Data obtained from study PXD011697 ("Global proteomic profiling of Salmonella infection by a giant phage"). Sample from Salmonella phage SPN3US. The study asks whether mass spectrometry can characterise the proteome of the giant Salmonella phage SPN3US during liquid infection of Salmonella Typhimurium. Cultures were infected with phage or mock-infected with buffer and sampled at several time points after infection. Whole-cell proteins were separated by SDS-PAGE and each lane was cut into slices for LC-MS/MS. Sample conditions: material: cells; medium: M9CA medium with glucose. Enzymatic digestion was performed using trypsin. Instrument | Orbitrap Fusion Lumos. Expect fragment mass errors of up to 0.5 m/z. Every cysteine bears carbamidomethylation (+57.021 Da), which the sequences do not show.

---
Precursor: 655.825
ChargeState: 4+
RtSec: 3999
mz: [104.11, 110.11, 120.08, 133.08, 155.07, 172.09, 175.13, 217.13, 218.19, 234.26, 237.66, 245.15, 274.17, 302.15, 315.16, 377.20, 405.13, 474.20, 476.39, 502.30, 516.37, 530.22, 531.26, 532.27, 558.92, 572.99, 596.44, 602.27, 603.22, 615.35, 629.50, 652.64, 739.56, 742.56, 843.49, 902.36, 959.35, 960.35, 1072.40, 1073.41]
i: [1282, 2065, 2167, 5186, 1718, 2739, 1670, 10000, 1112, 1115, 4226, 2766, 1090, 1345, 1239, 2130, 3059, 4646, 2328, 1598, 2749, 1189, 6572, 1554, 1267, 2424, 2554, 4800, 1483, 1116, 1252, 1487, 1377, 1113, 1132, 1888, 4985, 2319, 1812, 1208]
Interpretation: MLCPGFIDQHVHLIGGGGEAGPTTR
Confidence: firm, 99%
Competing matches: none in contention
Chemical formula: C113H178N34O34S2
Calculated monoisotopic mass: 2619.2686 Da
Bonds covered: 11 of 24
Order not fixed by the main ion series: M1-L2, G5-L13, G16-E19
Assigned peaks: 104.11 -> imm. M, 110.11 -> imm. H, 120.08 -> imm. F, 175.13 -> y(1), 217.13 -> a(2), 237.66 -> y(4)++, 245.15 -> b(2), 377.20 -> y(3), 405.13 -> b(3), 474.20 -> y(4), 502.30 -> b(4), 531.26 -> y(5), 532.27 -> y(5) isotope, 602.27 -> y(6), 603.22 -> y(6) isotope, 739.56 -> y(22)+++, 902.36 -> y(10), 959.35 -> y(11), 960.35 -> y(11) isotope, 1072.40 -> y(12), 1073.41 -> y(12) isotope